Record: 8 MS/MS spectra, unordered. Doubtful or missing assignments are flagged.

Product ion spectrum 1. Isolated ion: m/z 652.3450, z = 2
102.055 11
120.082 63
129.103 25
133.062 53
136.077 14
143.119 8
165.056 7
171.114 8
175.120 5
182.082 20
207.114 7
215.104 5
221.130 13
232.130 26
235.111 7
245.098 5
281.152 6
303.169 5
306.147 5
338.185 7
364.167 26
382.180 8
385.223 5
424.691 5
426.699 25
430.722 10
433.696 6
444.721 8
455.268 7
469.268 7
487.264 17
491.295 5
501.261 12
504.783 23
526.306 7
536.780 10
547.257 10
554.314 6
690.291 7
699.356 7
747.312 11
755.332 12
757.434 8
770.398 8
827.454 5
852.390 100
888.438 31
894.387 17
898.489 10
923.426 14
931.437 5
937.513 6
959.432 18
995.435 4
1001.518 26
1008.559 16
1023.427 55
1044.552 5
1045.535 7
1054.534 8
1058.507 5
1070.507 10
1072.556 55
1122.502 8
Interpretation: SSKPM[Oxidation]PPFIAVN (prob. 99%)
Formula: C59H94N14O17S
Monoisotopic mass: 1302.6642 Da
Backbone bonds with an ion: 6 of 11
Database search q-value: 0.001
Measured neutral mass: 1302.675 Da
Peaks accounted for:
y1 133.062
y2 232.130
y7 757.434
b3 303.169
b5 547.257
b8 888.438
b8^2 444.721
b9 1001.518
b9^2 501.261
b10 1072.556
b10^2 536.780
y2-17 215.104
b10-64 1008.559
int. PPFI 455.268
int. PPFIA 526.306
int. PM[Oxidation]PPFI 699.356
imm. F 120.082

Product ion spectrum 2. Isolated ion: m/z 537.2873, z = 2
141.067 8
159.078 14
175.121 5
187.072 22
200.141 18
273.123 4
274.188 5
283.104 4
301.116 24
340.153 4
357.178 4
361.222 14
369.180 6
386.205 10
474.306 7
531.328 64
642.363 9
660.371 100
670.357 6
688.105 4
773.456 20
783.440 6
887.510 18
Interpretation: GENIEGLSVR (prob. 99%)
Formula: C44H76N14O17
Monoisotopic mass: 1072.5513 Da
Backbone bonds with an ion: 8 of 9
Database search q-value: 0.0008
Measured neutral mass: 1072.560 Da
Peaks accounted for:
y1 175.121
y2 274.188
y3 361.222
y4 474.306
y5 531.328
y6 660.371
y7 773.456
b2 187.072
b3 301.116
y6-18 642.363
b3-18 283.104
a2 159.078
a3 273.123
int. ENI 357.178

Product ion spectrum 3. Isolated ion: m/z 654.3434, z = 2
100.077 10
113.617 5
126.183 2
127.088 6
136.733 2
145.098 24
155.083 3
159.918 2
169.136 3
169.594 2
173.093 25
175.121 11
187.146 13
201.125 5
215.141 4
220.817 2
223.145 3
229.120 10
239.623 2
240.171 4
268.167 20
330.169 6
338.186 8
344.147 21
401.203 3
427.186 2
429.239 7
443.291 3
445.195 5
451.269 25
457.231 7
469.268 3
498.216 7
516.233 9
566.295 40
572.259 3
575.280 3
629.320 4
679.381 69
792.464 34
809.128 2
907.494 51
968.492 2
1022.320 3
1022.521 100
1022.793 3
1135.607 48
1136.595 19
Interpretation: ATLDEVIDIYR (prob. 40%); or ATLEDVIDIYR (prob. 35%)
These differ by one swap of neighbours.
Measured neutral mass: 1306.672 Da
Peaks accounted for (best match):
y1 175.121
y2 338.186
y3 451.269
y4 566.295
y5 679.381
y7 907.494
y8 1022.521
y9 1135.607
b2 173.093
b4 401.203
b6 629.320
b2-18 155.083
b3-18 268.167
a2 145.098
int. TL-28 187.146
int. LD-28 201.125
int. TL 215.141
int. LD 229.120
int. TLD 330.169
int. DEV 344.147
int. LDEV 457.231

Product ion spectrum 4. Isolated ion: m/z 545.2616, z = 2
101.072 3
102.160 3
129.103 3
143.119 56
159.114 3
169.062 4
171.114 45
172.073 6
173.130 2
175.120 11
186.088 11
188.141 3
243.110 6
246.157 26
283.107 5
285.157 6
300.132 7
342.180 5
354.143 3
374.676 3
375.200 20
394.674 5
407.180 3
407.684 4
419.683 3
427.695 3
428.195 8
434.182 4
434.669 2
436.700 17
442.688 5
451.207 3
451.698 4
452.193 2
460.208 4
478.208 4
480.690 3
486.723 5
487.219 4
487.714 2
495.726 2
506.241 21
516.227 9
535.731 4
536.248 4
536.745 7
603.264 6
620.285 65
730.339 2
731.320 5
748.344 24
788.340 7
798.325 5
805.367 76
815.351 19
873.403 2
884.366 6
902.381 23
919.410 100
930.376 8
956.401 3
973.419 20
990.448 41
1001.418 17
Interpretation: VANGQNMEAR (prob. 99%)
Formula: C42H72N16O16S
Monoisotopic mass: 1088.5033 Da
Backbone bonds with an ion: 9 of 9
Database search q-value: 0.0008
Measured neutral mass: 1088.509 Da
Peaks accounted for:
y1 175.120
y2 246.157
y3 375.200
y4 506.241
y5 620.285
y6 748.344
y6^2 374.676
y7 805.367
y8 919.410
y8^2 460.208
y9 990.448
y9^2 495.726
b2 171.114
b3 285.157
b4 342.180
y5-17 603.264
y6-18 730.339
y6-17 731.320
y7-17 788.340
y7-17^2 394.674
y8-17 902.381
y8-18^2 451.207
y8-17^2 451.698
y9-17 973.419
y9-18^2 486.723
y9-17^2 487.219
a2 143.119
parent-17^2 536.745
int. NG 172.073
int. AN 186.088
int. QN 243.110
int. NGQ 300.132
imm. Q 101.072

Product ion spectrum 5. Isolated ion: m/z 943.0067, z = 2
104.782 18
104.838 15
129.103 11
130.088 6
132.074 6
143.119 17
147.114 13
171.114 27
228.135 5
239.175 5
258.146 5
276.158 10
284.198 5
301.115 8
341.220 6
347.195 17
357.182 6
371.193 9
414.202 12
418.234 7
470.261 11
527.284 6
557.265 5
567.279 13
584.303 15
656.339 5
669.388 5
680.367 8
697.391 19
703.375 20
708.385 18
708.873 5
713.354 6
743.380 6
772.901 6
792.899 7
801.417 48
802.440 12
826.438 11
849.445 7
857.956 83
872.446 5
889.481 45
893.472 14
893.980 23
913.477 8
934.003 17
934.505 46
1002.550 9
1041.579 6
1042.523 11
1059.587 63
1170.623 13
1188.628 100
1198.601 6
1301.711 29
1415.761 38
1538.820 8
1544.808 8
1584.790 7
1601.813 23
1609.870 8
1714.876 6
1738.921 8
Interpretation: VALGENIEGLSVREAAEK (prob. 99%)
Formula: C80H137N23O29
Monoisotopic mass: 1883.9953 Da
Backbone bonds with an ion: 16 of 17
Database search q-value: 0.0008
Measured neutral mass: 1883.999 Da
Peaks accounted for:
y1 147.114
y2 276.158
y3 347.195
y4 418.234
y6 703.375
y7 802.440
y8 889.481
y9 1002.550
y10 1059.587
y11 1188.628
y12 1301.711
y13 1415.761
y13^2 708.385
y14 1544.808
y14^2 772.901
y15 1601.813
y15^2 801.417
y16 1714.876
y16^2 857.956
y17^2 893.472
b2 171.114
b3 284.198
b4 341.220
b5 470.261
b6 584.303
b7 697.391
b8 826.438
b15 1538.820
b16 1609.870
b17 1738.921
y1-18 129.103
y1-17 130.088
y2-18 258.146
y8-17 872.446
y10-18 1041.579
y11-18 1170.623
y15-17 1584.790
y15-17^2 792.899
y16-17^2 849.445
b6-17 567.279
b7-17 680.367
a2 143.119
parent-18^2 934.003
parent-17^2 934.505
int. NI 228.135
int. GEN 301.115
int. ALGE 371.193
int. LGEN 414.202
y17^2 isotope 893.980

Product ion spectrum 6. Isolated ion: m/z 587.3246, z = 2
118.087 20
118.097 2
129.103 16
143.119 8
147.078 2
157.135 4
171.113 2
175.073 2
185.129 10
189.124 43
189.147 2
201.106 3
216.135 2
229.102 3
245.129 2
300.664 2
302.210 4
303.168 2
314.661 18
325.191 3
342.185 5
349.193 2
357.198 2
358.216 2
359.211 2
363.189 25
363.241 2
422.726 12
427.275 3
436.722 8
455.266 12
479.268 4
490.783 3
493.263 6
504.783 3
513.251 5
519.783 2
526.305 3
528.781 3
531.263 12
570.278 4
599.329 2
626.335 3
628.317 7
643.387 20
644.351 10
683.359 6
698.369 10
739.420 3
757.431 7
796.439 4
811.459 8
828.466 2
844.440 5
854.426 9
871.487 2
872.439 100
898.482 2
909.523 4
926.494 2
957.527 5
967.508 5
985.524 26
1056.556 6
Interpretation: SSKPMPPFIAV (prob. 99%)
Formula: C55H88N12O14S
Monoisotopic mass: 1172.6264 Da
Backbone bonds with an ion: 8 of 10
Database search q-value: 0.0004
Measured neutral mass: 1172.635 Da
Peaks accounted for:
y1 118.087
y2 189.124
y3 302.210
y6 643.387
y8 871.487
b2 175.073
b3 303.168
b5 531.263
b6 628.317
b6^2 314.661
b7^2 363.189
b8 872.439
b8^2 436.722
b9 985.524
b9^2 493.263
b10 1056.556
b10^2 528.781
y2-18 171.113
b5-18 513.251
b8-18 854.426
b9-18 967.508
b10-18^2 519.783
a2 147.078
a8 844.440
a9 957.527
int. IA-28 157.135
int. IA 185.129
int. PM-28 201.106
int. SK 216.135
int. PM 229.102
int. PF 245.129
int. PPF 342.185
int. KPM 357.198
int. PFI 358.216
int. PPFI 455.266
int. PPFIA 526.305
int. PMPPF 570.278
int. PMPPFI 683.359

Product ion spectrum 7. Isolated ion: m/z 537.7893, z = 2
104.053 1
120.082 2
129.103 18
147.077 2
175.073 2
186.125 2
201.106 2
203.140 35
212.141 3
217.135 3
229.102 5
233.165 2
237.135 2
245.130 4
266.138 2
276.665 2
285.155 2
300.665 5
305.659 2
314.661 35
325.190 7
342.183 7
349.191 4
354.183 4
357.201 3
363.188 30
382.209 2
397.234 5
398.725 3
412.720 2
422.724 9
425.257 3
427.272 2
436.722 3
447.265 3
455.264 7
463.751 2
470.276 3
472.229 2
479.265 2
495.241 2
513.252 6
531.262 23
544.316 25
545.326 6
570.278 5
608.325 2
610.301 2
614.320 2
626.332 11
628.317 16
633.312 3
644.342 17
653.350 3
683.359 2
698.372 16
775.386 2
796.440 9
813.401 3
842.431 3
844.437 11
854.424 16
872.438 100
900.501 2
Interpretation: SSKPMPPFIA (prob. 98%)
Formula: C50H79N11O13S
Monoisotopic mass: 1073.5580 Da
Backbone bonds with an ion: 5 of 9
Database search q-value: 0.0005
Measured neutral mass: 1073.564 Da
Peaks accounted for:
y2 203.140
y4 447.265
y5 544.316
y8 900.501
b2 175.073
b5 531.262
b5^2 266.138
b6 628.317
b6^2 314.661
b7^2 363.188
b8 872.438
b8^2 436.722
b3-18 285.155
b4-18 382.209
b5-18 513.252
b6-18 610.301
b6-18^2 305.659
b7-18^2 354.183
b8-18 854.424
a2 147.077
a8 844.437
int. PM-28 201.106
int. PF-28 217.135
int. PM 229.102
int. PF 245.130
int. PPF 342.183
int. PMPPF 570.278
int. PMPPFI 683.359
imm. M 104.053
imm. F 120.082

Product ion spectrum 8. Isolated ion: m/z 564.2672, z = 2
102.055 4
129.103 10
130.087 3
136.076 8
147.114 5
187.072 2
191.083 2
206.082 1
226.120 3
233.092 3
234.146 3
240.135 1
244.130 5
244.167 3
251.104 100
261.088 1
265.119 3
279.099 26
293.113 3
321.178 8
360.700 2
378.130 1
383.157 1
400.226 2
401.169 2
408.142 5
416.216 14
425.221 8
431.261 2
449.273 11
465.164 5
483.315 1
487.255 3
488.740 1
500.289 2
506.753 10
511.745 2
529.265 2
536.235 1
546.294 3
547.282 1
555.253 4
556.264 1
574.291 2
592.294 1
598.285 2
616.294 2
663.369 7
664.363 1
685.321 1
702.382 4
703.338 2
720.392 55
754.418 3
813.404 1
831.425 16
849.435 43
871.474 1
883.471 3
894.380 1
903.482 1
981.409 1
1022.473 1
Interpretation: DYEGVDKSSK (prob. 99%)
Formula: C47H74N12O20
Monoisotopic mass: 1126.5142 Da
Backbone bonds with an ion: 8 of 9
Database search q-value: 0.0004
Measured neutral mass: 1126.520 Da
Peaks accounted for:
y1 147.114
y2 234.146
y3 321.178
y4 449.273
y6 663.369
y7 720.392
y7^2 360.700
y8 849.435
y8^2 425.221
y9^2 506.753
b2 279.099
b3 408.142
b4 465.164
b8 894.380
y1-18 129.103
y1-17 130.087
y4-18 431.261
y5-18 546.294
y7-18 702.382
y8-18 831.425
y8-18^2 416.216
b2-18 261.088
a2 251.104
int. EG 187.072
int. DK 244.130
int. YE-28 265.119
int. YE 293.113
int. EGVD 401.169
imm. E 102.055
imm. Y 136.076

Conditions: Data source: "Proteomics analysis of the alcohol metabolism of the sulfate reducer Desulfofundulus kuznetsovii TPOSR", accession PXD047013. The sample is from Desulfofundulus sp. TPOSR. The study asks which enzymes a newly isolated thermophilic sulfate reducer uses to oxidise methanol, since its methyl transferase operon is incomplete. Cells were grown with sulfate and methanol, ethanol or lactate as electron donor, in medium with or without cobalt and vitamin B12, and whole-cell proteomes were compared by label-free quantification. The digest was prepared with trypsin. Data were collected with HCD fragmentation on Orbitrap Exploris 480.